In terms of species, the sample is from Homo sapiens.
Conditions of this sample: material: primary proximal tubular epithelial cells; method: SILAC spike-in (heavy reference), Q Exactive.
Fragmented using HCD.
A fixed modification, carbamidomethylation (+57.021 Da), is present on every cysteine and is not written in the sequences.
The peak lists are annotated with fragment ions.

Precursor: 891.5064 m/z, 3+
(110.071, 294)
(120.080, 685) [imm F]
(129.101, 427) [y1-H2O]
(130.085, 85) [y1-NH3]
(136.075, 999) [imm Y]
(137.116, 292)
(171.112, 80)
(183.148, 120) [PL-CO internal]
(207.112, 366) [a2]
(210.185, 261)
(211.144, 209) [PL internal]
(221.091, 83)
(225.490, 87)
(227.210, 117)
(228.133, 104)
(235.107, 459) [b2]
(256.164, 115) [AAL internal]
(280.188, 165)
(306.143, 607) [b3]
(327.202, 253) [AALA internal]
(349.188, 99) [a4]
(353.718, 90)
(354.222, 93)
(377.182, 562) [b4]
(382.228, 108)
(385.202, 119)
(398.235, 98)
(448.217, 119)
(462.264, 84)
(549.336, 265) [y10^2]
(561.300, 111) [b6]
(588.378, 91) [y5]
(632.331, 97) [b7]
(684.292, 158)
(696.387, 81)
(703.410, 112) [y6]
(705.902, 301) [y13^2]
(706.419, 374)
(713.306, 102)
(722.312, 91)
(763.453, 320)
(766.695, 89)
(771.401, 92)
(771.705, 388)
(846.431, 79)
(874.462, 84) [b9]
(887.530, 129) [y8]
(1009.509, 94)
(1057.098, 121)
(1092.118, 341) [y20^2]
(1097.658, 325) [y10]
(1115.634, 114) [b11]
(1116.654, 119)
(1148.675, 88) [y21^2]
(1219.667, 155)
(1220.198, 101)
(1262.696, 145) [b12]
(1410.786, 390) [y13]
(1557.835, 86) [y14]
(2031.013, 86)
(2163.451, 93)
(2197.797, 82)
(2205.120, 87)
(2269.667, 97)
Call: AYAALAALEKLFPDTPLALDANKKK, 99%
Mods: none | Formula: C124H202N30O35 | Mass error: +0.9 ppm | Share of listed intensity explained: 61% | Cleavages seen: 13 of 24 | Source protein: Interleukin enhancer-binding factor 3 (ILF3, Q12906) | Protein positions: 578-602